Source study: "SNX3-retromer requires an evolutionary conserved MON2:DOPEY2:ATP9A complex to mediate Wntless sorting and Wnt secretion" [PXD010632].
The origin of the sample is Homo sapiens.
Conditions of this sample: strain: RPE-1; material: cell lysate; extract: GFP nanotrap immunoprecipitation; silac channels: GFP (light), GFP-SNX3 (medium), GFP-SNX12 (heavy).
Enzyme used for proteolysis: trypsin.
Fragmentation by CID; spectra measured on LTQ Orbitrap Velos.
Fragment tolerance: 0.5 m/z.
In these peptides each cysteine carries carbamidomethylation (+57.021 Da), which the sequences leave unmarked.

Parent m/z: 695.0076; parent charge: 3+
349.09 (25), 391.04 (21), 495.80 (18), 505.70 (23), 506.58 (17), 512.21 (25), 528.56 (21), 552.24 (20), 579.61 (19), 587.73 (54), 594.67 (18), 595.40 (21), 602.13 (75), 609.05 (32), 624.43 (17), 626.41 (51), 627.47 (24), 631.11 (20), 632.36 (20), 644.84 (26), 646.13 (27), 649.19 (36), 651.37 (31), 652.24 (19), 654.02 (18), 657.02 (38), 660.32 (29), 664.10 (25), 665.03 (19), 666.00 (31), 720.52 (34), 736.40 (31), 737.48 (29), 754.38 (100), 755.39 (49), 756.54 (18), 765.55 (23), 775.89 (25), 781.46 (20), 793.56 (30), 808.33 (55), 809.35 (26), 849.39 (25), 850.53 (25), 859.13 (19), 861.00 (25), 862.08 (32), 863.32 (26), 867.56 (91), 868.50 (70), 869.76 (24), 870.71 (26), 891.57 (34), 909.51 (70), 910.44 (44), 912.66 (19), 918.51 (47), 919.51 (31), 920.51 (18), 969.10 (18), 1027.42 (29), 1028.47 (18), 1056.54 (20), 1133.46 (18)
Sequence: WQHNEITFCIQNYTPK(+4.03) (prob. 0.99)
Modified residues: a SILAC label on K16 | Elemental formula: C94H131[2H]4N25O27S | Matched intensity: 41% | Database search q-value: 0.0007 | Organism: Homo sapiens | Precursor neutral mass: 2082.001 Da | Order taken from the database: W1-I6, P15-K16
Marked peaks: 754.38: y6, 867.56: y7, 909.51: b7, 808.33: b6, 587.73: y9(2+), 626.41: y5, 755.39: y6 isotope, 918.51: b14(2+), 910.44: b7 isotope, 720.52: b11-18(2+), 609.05: b9(2+), 1027.42: y8, 809.35: b6 isotope, 349.09: y3, 512.21: y4, 627.47: y5 isotope, 1056.54: b8, 859.13: b13-18(2+), 1028.47: y8 isotope